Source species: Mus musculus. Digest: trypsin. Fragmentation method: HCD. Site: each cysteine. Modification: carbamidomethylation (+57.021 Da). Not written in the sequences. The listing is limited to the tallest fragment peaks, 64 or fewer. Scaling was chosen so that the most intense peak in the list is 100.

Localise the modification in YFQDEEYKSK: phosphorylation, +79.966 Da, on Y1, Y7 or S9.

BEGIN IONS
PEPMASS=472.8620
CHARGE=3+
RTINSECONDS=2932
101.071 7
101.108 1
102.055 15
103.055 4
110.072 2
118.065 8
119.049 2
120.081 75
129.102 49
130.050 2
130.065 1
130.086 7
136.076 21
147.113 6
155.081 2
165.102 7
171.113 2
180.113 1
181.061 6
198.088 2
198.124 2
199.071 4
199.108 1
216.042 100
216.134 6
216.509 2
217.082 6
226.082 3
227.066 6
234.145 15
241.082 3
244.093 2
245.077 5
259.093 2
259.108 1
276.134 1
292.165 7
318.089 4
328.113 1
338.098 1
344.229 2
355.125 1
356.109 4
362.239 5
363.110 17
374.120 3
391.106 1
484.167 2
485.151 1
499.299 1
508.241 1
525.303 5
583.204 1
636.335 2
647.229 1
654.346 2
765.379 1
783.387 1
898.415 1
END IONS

Placement on Y1 fits y4+ at 525.303, y5+ at 654.346 and y6+ at 783.387; placement on Y7 does not. The fragment evidence, y2+ at 234.145, y3+ at 362.239 and y4+ at 525.303, agrees with Y1 but not with S9. The modification is located at Y1, i.e. Y[Phospho]FQDEEYKSK.

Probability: 98%
Peaks accounted for: y1+ 147.113, y2+ 234.145, y3+ 362.239, y4+ 525.303, y5+ 654.346, y6+ 783.387, y7+ 898.415, b2+ 391.106, y1-H2O+ 129.102, y1-NH3+ 130.086, y2-H2O+ 216.134, y3-H2O+ 344.229, y5-H2O+ 636.335, y6-H2O+ 765.379, a1+ 216.042, a2+ 363.110, int. DE-CO 217.082, int. DE-H2O 227.066, int. EE-H2O 241.082, int. QD 244.093, int. DE 245.077, int. EE 259.093, int. FQ 276.134, int. YK 292.165, int. DEE-H2O 356.109, int. DEE 374.120, int. EYKS 508.241, imm Q 101.071, imm K 101.108, imm E 102.055, imm F 120.081, imm Y 136.076